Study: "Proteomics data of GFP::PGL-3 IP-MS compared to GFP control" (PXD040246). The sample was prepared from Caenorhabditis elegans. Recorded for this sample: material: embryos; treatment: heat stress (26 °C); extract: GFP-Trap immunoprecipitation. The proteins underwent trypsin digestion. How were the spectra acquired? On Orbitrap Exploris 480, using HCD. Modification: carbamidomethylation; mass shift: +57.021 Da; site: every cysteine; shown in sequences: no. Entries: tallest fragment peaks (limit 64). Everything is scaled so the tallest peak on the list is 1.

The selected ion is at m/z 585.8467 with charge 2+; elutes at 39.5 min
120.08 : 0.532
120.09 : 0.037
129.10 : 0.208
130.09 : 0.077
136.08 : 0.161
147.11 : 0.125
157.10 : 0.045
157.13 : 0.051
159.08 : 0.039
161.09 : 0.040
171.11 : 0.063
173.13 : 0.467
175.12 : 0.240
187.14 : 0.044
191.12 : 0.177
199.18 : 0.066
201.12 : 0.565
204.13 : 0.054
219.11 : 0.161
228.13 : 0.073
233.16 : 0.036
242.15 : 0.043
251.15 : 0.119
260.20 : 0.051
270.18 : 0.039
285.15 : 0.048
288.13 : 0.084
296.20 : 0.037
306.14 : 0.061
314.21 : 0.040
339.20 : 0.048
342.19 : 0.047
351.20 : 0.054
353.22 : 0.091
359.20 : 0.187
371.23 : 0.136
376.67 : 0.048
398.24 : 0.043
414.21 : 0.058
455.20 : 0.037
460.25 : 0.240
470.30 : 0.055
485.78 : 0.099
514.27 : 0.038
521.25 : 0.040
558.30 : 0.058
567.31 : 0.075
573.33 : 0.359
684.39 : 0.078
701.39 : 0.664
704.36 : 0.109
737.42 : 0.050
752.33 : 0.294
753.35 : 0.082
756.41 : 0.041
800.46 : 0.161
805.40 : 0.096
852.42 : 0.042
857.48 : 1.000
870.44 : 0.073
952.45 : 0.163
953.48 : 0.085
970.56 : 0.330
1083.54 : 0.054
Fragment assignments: 175.12 = y1, 359.20 = y3, 460.25 = y4, 573.33 = y5, 701.39 = y6, 351.20 = y6 2+, 800.46 = y7, 857.48 = y8, 970.56 = y9, 485.78 = y9 2+, 201.12 = b2, 314.21 = b3, 371.23 = b4, 296.20 = b3-H2O, 353.22 = b4-H2O, 173.13 = a2, 129.10 = int GV-CO, 157.10 = int GV, 171.11 = int IG, 228.13 = int VQ, 242.15 = int QI, 270.18 = int IGV, 285.15 = int GVQ, 398.24 = int IGVQ
Proposed peptide: SLIGVQITPSR
Probability: 0.99
PTMs: none; Calculated monoisotopic mass: 1169.6768 Da; Backbone bonds with an ion: 8 of 10; Measured neutral mass: 1169.679 Da; Residues the ladder does not order: S1-L2, P9-S10